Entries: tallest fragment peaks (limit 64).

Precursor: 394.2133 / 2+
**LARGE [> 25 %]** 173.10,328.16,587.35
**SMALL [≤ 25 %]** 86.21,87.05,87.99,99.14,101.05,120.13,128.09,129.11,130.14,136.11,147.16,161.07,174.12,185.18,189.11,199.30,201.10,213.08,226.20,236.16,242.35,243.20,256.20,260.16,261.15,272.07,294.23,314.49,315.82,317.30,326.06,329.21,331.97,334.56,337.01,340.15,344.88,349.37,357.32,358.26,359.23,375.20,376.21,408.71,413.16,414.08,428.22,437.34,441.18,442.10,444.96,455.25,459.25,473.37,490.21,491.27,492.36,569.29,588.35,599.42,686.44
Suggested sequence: SLPDDLK
Match confidence: secure
Formula: C34H58N8O13
Precursor mass error: -0.4 ppm
Bonds covered: 5 of 6
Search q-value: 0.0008
Protein match: Transglutaminase domain protein (Ccel_3251, B8I0Y4)
Organism: Ruminiclostridium cellulolyticum
Order not shown by the fragments: S1-L2
Matched peaks:
- 147.16: y1
- 260.16: y2
- 375.20: y3
- 490.21: y4
- 587.35: y5
- 294.23: y5²⁺
- 201.10: b2
- 413.16: b4
- 129.11: y1-H2O
- 243.20: y2-NH3
- 569.29: y5-H2O
- 173.10: a2
- 86.21: immonium L/I
- 414.08: b4 13C
- 491.27: y4 13C
- 588.35: y5 13C

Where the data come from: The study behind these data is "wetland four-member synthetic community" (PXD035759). A four-species synthetic wetland community (cellulolytic fermenter, sulfate reducer, hydrogenotrophic and acetoclastic methanogens) was grown on cellulose for 7 days, with or without daily sulfate addition, to study cross-feeding and the response to sulfate intrusion. Sample conditions: organism: Ruminiclostridium cellulolyticum + Desulfovibrio vulgaris + Methanospirillum hungatei + Methanosaeta concilii; strain: H10 + Hildenborough + JF-1 + GP6; material: cells (quad-culture cell pellet); medium: modified VM medium with 10 g/L cellulose. The digesting enzyme was trypsin. Fragmentation by HCD; spectra measured on LTQ Orbitrap Elite. Fragments were measured at unit resolution, so match them within 0.5 m/z.